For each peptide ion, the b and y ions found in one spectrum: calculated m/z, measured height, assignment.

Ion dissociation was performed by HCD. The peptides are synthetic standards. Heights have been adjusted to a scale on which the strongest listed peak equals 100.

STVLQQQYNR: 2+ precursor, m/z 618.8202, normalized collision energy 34
175.119	16	y1
189.087	23	b2
288.155	28	b3
289.162	15	y2
401.239	6	b4
418.704	4	y6++
452.225	20	y3
475.246	3	y7++
529.298	1	b5
580.284	26	y4
657.357	1	b6
708.342	72	y5
836.401	99	y6
949.485	100	y7
1048.553	28	y8

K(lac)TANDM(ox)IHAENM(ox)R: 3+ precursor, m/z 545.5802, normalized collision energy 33
175.119	15	y1
302.171	37	b2
322.154	4	y2
373.208	10	b3
375.160	1	b6++
387.172	33	y6++
436.197	17	y3
443.714	7	y7++
487.251	3	b4
500.232	4	b8++
517.231	17	y8++
565.240	29	y4
574.745	19	y9++
600.272	28	b10++
602.278	11	b5
631.766	34	y10++
636.277	100	y5
667.285	85	y11++
717.809	58	y12++
749.313	4	b6
773.336	83	y6
862.398	2	b7
886.420	18	y7
1033.455	3	y8
1148.482	4	y9
1199.536	2	b10
1262.525	1	y10

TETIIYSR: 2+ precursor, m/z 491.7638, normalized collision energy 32
175.119	100	y1
231.098	48	b2
262.151	9	y2
269.653	2	y4++
332.145	8	b3
376.719	2	y6++
425.214	28	y3
445.229	1	b4
538.298	46	y4
558.313	59	b5
651.382	18	y5
752.430	60	y6
881.473	2	y7

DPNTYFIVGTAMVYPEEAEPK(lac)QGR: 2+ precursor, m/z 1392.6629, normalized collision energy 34
175.119	17	y1
232.140	14	y2
327.130	10	b3
428.178	37	b4
591.241	32	b5
657.368	100	y5
738.309	43	b6
786.410	8	y6
851.393	27	b7
857.448	23	y7
950.462	11	b8
986.490	13	y8
1212.585	76	y10
1375.649	58	y11
1474.717	13	y12
1605.758	26	y13
1834.864	30	y16

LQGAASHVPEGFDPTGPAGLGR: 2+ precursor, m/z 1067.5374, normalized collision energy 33
175.119	14	y1
232.140	3	y2
242.150	2	b2
299.171	3	b3
370.208	3	b4
402.246	2	y4
627.357	4	y7
665.337	26	b7
685.839	3	y14++
764.405	22	b8
825.458	100	y9
1144.575	6	y12
1309.617	5	b13
1370.670	88	y14
1469.738	12	y15
1606.797	4	y16

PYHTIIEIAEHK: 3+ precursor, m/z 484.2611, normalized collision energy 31
142.589	1	y2++
147.113	12	y1
199.595	1	b3++
207.111	1	y3++
242.629	3	y4++
250.119	9	b4++
261.123	4	b2
284.172	49	y2
299.171	8	y5++
306.661	12	b5++
363.203	14	b6++
363.693	5	y6++
398.182	14	b3
413.214	10	y3
420.235	7	y7++
427.724	10	b7++
476.777	1	y8++
484.251	100	y4
499.230	29	b4
519.785	1	b9++
595.830	6	y10++
597.336	36	y5
612.314	27	b5
652.835	1	b11++
677.362	1	y11++
725.398	10	b6
726.378	40	y6
839.462	20	y7
854.441	23	b7
952.546	2	y8
967.525	1	b8
1038.562	1	b9
1053.594	3	y9
1167.604	1	b10

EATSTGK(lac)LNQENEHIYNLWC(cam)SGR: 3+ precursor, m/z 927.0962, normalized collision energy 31
175.119	46	y1
201.087	100	b2
232.140	21	y2
302.135	36	b3
319.172	51	y3
374.180	19	b7++
389.167	14	b4
446.708	25	y7++
490.214	4	b5
616.294	15	b11++
653.311	4	y10++
665.282	2	y5
673.315	4	b12++
747.352	16	b7
774.854	8	y12++
778.366	5	y6
944.440	3	b16++
1001.461	9	b17++
1145.537	29	y18++
1168.557	4	y9
1231.580	7	b11
1303.085	2	b22++
1434.658	5	y11
1474.666	1	b13

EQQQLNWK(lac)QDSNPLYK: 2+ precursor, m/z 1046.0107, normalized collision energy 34
147.113	16	y1
258.108	21	b2
310.176	50	y2
386.167	13	b3
423.260	8	y3
514.226	10	b4
520.313	100	y4
627.310	8	b5
628.307	4	b9++
634.356	17	y5
721.388	25	y6
836.415	31	y7
927.432	4	b7
964.473	36	y8
1164.589	48	y9
1350.669	29	y10
1464.712	29	y11
1577.796	13	y12

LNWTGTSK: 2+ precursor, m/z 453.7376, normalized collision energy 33
147.113	45	y1
228.134	41	b2
234.145	38	y2
335.193	14	y3
392.214	54	y4
493.262	61	y5
515.261	9	b4
673.330	100	b6
679.341	28	y6
793.384	12	y7

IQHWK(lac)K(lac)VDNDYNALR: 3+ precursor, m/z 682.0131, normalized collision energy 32
175.119	76	y1
242.150	21	b2
283.148	7	b4++
288.203	13	y2
359.240	19	y3
376.190	4	y6++
379.209	36	b3
433.212	2	y7++
473.283	74	y4
483.264	49	b6++
532.798	2	b7++
540.259	2	y9++
565.288	30	b4
590.311	6	b8++
636.346	100	y5
640.318	4	y10++
704.846	6	b10++
740.376	11	y11++
751.373	29	y6
765.404	40	b5
786.378	4	b11++
865.416	63	y7
965.520	39	b6
980.443	76	y8
1064.589	9	b7
1079.512	42	y9
1179.616	1	b8
1279.628	3	y10
1479.744	7	y11